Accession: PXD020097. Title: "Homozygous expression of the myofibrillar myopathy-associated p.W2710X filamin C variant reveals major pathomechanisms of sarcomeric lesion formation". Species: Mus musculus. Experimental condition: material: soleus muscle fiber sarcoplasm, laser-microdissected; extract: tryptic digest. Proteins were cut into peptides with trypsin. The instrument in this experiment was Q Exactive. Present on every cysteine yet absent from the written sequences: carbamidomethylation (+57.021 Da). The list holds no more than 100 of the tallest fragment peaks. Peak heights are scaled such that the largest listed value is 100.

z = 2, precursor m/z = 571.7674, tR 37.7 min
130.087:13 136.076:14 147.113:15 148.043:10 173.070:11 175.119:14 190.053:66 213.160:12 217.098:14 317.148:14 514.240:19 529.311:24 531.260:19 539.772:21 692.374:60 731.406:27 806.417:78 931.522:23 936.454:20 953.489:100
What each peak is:
y1-NH3 130.087
imm. Y 136.076
y1 147.113
b1 190.053
y4 529.311
prec-CH4SO^2 539.772
y5 692.374
y6 806.417
y7-NH3 936.454
y7 953.489
Interpretation: [Acetyl]-M[Oxidation]FNYERPK
How sure: near certain, 99%
Elemental formula: C51H75N13O15S
Monoisotopic mass: 1141.5226 Da
Intensity explained: 72%
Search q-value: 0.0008
Precursor neutral mass: 1141.520 Da
Residues whose order the peaks leave open: E5-P7